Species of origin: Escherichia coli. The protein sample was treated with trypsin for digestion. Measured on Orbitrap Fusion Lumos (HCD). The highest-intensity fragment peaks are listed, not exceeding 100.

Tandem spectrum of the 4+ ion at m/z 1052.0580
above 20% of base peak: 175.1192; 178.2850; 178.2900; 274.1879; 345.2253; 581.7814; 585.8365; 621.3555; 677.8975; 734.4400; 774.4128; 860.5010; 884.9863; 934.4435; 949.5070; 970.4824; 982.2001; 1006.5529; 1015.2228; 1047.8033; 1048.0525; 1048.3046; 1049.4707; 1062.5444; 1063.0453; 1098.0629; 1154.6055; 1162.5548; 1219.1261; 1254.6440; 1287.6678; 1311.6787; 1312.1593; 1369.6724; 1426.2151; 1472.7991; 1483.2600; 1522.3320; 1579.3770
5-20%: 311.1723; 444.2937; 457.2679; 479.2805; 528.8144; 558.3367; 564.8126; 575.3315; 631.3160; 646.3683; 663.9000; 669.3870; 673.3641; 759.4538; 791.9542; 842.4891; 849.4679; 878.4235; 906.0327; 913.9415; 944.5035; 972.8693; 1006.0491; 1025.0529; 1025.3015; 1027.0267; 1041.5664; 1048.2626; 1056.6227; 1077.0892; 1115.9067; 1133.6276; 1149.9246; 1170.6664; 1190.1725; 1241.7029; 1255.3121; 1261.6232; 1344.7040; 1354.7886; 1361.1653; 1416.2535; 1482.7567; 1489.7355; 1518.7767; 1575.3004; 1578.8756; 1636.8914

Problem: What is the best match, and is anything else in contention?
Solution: INPHIAITPVNALLDDAELAALIAEHDLVLDC(cam)TDNVAVR (99%)

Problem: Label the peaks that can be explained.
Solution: 1369.6724 y25²⁺, 621.3555 b12²⁺, 1426.2151 y26²⁺, 1049.4707 y9, 1162.5548 y10, 677.8975 b13²⁺, 1522.3320 b29²⁺, 1098.0629 y20²⁺, 1063.0453 y19²⁺ M+1, 934.4435 y8, 1015.2228 b29³⁺, 1219.1261 y22²⁺, 1048.0525 prec-NH3⁴⁺ M+1, 1483.2600 y27²⁺ M+1, 175.1192 y1, 581.7814 y10²⁺, 345.2253 y3, 1048.3046 prec-NH3⁴⁺ M+2, 1006.5529 b19²⁺ M+1, 1472.7991 b28²⁺, 1062.5444 y19²⁺, 1287.6678 b36³⁺, 1154.6055 y21²⁺, 585.8365 b11²⁺, 734.4400 b14²⁺, 1579.3770 b30²⁺ M+1, 860.5010 b8, 982.2001 b28³⁺, 1312.1593 y24²⁺, 884.9863 b17²⁺, 949.5070 b18²⁺, 970.4824 y17²⁺, 274.1879 y2, 1254.6440 y23²⁺, 774.4128 y7, 1047.8033 prec-NH3⁴⁺, 1027.0267 y18²⁺, 1041.5664 b20²⁺, 673.3641 y6, 1006.0491 b19²⁺, 1190.1725 b23²⁺, 913.9415 y16²⁺, 849.4679 b16²⁺, 1482.7567 y27²⁺, 1241.7029 b12, 759.4538 b7, 1261.6232 y11, 1575.3004 y29²⁺, 575.3315 b5, 1133.6276 b22²⁺, 1416.2535 b27²⁺, 1056.6227 b10, 631.3160 y11²⁺, 944.5035 b27³⁺, 1361.1653 y25-NH3²⁺, 791.9542 b15²⁺, 878.4235 y15²⁺, 1077.0892 b21²⁺, 1578.8756 b30²⁺, 558.3367 y5, 1354.7886 b13, 646.3683 b6, 528.8144 b10²⁺, 669.3870 b13-NH3²⁺, 444.2937 y4, 842.4891 b8-H2O, 311.1723 internal-PVN, 1170.6664 b11, 1489.7355 y13, 1115.9067 y31³⁺, 479.2805 b9²⁺

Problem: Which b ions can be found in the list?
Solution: b5, b6, b7, b8, b9, b10, b11, b12, b13, b14, b15, b16, b17, b18, b19, b20, b21, b22, b23, b27, b28, b29, b30 and b36.

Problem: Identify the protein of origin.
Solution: Molybdopterin-synthase adenylyltransferase (moeB, P12282), residues 97 to 135.

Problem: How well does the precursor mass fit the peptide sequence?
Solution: The m/z calculates to 1052.0532, so the error is +4.5 ppm.

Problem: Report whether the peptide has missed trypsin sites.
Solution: Zero missed sites.